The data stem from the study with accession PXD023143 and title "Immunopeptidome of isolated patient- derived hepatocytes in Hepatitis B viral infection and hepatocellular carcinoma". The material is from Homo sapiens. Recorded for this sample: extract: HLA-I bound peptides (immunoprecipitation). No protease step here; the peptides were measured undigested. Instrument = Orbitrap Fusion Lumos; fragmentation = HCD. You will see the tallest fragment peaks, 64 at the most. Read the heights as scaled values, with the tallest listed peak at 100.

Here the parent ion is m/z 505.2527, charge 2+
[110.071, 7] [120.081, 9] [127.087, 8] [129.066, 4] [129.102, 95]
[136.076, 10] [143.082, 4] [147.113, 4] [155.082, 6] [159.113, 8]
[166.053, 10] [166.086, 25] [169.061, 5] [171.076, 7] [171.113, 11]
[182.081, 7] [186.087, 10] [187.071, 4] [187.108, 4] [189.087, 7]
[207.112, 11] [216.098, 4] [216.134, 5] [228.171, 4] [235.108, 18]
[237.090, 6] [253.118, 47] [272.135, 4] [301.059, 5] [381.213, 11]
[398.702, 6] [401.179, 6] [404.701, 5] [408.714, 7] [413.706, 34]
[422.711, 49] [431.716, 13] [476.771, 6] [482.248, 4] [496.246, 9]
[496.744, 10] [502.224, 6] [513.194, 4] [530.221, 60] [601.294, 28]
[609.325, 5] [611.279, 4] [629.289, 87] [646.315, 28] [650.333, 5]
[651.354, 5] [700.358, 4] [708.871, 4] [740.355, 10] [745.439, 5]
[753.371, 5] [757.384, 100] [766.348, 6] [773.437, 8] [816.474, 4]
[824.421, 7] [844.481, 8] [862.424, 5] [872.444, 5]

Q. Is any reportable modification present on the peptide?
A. None to report.

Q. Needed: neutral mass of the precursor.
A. The expression (m/z − 1.00728) × 2 evaluates to 1008.491 Da.

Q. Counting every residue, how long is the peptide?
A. A total of 8 residues.

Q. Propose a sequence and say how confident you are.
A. RDEEVKSF
ID confidence: 99%
Not ruled out: none

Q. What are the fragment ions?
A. 166.086 [y1]; 253.118 [y2]; 381.213 [y3]; 609.325 [y5]; 272.135 [b2]; 401.179 [b3]; 530.221 [b4]; 629.289 [b5]; 757.384 [b6]; 422.711 [b7^2]; 235.108 [y2-H2O]; 513.194 [b4-NH3]; 611.279 [b5-H2O]; 740.355 [b6-NH3]; 413.706 [b7-H2O^2]; 502.224 [a4]; 601.294 [a5]; 496.246 [precursor-H2O^2]; 216.134 [int(KS)]; 228.171 [int(VK)]; 120.081 [imm. F]; 496.744 [precursor-H2O^2+i]

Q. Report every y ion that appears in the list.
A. y1, y2, y3 and y5.

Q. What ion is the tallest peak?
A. At m/z 757.384: b6, corresponding to the first 6 residues (RDEEVK), charge 1+.

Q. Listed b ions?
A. b2, b3, b4, b5, b6 and b7.